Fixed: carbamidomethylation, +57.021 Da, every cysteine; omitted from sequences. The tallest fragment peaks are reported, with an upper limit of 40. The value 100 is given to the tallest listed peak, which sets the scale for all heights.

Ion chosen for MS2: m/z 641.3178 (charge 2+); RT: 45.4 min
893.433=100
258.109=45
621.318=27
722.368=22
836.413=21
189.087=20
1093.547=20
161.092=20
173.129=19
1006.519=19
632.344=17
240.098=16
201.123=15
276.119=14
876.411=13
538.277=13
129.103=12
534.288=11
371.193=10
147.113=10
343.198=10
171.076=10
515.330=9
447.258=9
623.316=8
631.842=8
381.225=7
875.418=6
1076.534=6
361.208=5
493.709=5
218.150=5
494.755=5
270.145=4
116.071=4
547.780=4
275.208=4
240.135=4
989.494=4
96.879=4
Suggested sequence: TSSLGNTSSTQAK (prob. 99%)
Mods: none; Molecular formula: C50H88N16O23; Error: +0.2 ppm; Bonds covered: 10 of 12; Protein match: Eisosome protein SEG1 (SEG1, Q04279); Location: 246-258
Peak identities:
893.433=100 (y_9)
258.109=45 (b_3-H2O)
621.318=27 (y_6)
722.368=22 (y_7)
836.413=21 (y_8)
189.087=20 (b_2)
1093.547=20 (y_11)
161.092=20 (a_2)
173.129=19 (none)
1006.519=19 (y_10)
632.344=17 (none)
240.098=16 (none)
201.123=15 (y_2-NH3)
276.119=14 (b_3)
876.411=13 (y_9-NH3)
538.277=13 (y_11-H2O++)
129.103=12 (y_1-H2O)
534.288=11 (y_5)
371.193=10 (b_4-H2O)
147.113=10 (y_1)
343.198=10 (none)
171.076=10 (b_2-H2O)
515.330=9 (none)
447.258=9 (y_4)
623.316=8 (none)
631.842=8 (none)
381.225=7 (none)
875.418=6 (y_9-H2O)
1076.534=6 (y_11-NH3)
361.208=5 (none)
493.709=5 (none)
218.150=5 (y_2)
494.755=5 (y_10-H2O++)
270.145=4 (none)
116.071=4 (none)
547.780=4 (none)
275.208=4 (none)
240.135=4 (none)
989.494=4 (y_10-NH3)
96.879=4 (none)

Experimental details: The sample analysed here came from Saccharomyces cerevisiae. Conditions of this sample: treatment: anti-FLAG pull-down (bait Xrn1-FLAG); extract: SDS-PAGE in-gel tryptic digest. The peptides result from digestion with trypsin. How were the spectra acquired? On Q Exactive, using HCD.